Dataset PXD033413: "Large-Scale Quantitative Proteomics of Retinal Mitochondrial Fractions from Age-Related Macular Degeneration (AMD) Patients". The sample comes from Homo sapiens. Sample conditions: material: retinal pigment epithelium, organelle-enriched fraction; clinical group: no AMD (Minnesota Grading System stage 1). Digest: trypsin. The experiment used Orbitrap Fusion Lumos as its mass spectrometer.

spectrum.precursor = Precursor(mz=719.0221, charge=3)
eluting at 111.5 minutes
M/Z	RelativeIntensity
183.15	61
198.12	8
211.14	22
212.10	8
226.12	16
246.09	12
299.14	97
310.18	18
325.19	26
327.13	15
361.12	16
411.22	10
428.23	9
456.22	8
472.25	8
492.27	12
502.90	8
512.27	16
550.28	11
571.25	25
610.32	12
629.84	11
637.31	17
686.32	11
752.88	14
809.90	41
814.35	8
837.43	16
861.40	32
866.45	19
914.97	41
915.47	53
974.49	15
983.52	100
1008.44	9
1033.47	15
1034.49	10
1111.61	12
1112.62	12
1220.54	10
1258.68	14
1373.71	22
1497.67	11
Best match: YYPINMDFKPNFITTYK
Assignment confidence: confident
Also possible: none in contention
Modifications: none | Chemical formula: C104H147N21O27S | Intensity explained: 76% | From protein: Electrogenic sodium bicarbonate cotransporter 4 (SLC4A5, Q9BY07) | Location: 662-678 | Species: Homo sapiens
Peaks accounted for: 183.15 int PI-CO; 211.14 int PI; 212.10 int PN; 246.09 int NM; 299.14 a2; 310.18 y2; 325.19 int PIN; 327.13 b2; 361.12 int NMD; 411.22 y3; 492.27 y8++; 512.27 y4; 571.25 int PINMD; 610.32 y15+++; 629.84 y10++; 752.88 y12++; 809.90 y13++; 866.45 y14++; 914.97 y15++; 915.47 y15++ M+1; 983.52 y8; 1111.61 y9; 1112.62 y9 M+1; 1258.68 y10; 1373.71 y11